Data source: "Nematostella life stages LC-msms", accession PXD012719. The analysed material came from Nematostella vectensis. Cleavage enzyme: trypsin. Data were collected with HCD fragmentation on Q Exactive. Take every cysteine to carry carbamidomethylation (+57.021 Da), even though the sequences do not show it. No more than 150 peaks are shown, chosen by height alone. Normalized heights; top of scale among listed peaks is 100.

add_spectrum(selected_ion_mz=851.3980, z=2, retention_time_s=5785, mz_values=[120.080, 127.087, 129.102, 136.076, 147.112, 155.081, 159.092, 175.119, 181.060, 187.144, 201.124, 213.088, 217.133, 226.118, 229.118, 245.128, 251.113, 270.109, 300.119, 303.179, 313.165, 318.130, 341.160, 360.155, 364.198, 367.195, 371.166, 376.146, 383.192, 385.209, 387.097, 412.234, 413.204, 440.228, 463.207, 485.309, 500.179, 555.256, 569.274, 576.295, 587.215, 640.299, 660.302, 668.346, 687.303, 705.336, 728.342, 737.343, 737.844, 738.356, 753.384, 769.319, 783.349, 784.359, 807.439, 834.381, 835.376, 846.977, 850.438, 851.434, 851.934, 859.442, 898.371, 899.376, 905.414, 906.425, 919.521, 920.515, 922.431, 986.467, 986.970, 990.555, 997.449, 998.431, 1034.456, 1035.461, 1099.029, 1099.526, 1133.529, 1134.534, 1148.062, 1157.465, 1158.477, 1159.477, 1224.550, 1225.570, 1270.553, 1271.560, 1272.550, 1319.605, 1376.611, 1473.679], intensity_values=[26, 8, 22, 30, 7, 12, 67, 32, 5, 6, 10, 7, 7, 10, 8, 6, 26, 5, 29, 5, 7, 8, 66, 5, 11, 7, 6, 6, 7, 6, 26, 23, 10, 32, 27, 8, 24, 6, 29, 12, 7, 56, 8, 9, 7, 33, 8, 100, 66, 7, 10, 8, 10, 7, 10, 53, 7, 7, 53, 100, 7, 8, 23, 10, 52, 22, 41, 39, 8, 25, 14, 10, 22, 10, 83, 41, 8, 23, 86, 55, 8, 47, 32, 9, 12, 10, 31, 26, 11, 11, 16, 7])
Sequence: LDPGWVEAEELCQR
Probability: 99%
Modified residues: only the fixed ones
Chemical formula: C73H112N20O25S
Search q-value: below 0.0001
Protein match: Tetratricopeptide repeat protein 5 OB fold domain-containing protein (NEMVEDRAFT_v1g240124, A7RRB4)
Location: 252-265
Species: Nematostella vectensis
Neutral mass: 1700.781 Da
Stretches of unproven order: L1-D2
Fragment ions: 175.119 -> y1; 303.179 -> y2; 463.207 -> y3; 576.295 -> y4; 705.336 -> y5; 834.381 -> y6; 905.414 -> y7; 1034.456 -> y8; 1133.529 -> y9; 1319.605 -> y10; 660.302 -> y10²⁺; 1376.611 -> y11; 1473.679 -> y12; 737.343 -> y12²⁺; 229.118 -> b2; 383.192 -> b4; 569.274 -> b5; 668.346 -> b6; 997.449 -> b9; 728.342 -> y12-H2O²⁺; 201.124 -> a2; 127.087 -> internal PG-CO; 155.081 -> internal PG; 213.088 -> internal DP; 270.109 -> internal DPG; 341.160 -> internal PGW; 440.228 -> internal PGWV; 159.092 -> Imm-W; 737.844 -> y12²⁺+i; 1035.461 -> y8+i; 1134.534 -> y9+i